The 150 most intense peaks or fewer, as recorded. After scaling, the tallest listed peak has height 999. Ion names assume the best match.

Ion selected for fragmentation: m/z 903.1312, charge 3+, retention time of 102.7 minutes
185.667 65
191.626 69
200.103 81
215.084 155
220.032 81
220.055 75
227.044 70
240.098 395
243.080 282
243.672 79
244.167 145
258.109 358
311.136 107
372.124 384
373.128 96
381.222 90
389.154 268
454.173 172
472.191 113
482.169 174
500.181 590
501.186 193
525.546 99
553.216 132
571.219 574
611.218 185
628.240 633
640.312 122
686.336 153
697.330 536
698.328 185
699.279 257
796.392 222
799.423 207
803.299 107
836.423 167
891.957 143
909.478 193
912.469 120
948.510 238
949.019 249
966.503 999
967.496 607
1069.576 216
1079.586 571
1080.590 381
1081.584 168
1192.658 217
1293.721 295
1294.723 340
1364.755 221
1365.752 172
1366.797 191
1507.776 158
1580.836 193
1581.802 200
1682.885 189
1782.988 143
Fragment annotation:
ion	m/z
y10	966.503
b6	628.240
b4	500.181
b5	571.219
y11	1079.586
y7	697.330
internal-EQ-H2O	240.098
b3	372.124
y11 iso1	1080.590
internal-EQ	258.109
y13 iso1	1294.723
y13	1293.721
b2	243.080
b7	699.279
y19^2+ iso1	949.019
y19^2+	948.510
y8	796.392
y14	1364.755
y12	1192.658
y16	1580.836
b4 iso1	501.186
y9	909.478
y7 iso1	698.328
b6-NH3	611.218
b4-H2O	482.169
y14 iso1	1365.752
y11 iso2	1081.584
a2	215.084
y2	244.167
y18^2+	891.957
b5-H2O	553.216
y6	640.312
b3 iso1	373.128
y3	381.222
internal-QA	200.103
Shortlist: {"(pyro)-QMEQAGAILTTSEATILGLVGGSDHPK": 0.99}
Mods: cyclisation to pyroglutamate on the N-terminus
Chemical formula: C116H191N31O41S
Observed mass: 2706.372 Da

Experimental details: Proteolytic enzyme: trypsin. Fragment ions were generated by HCD.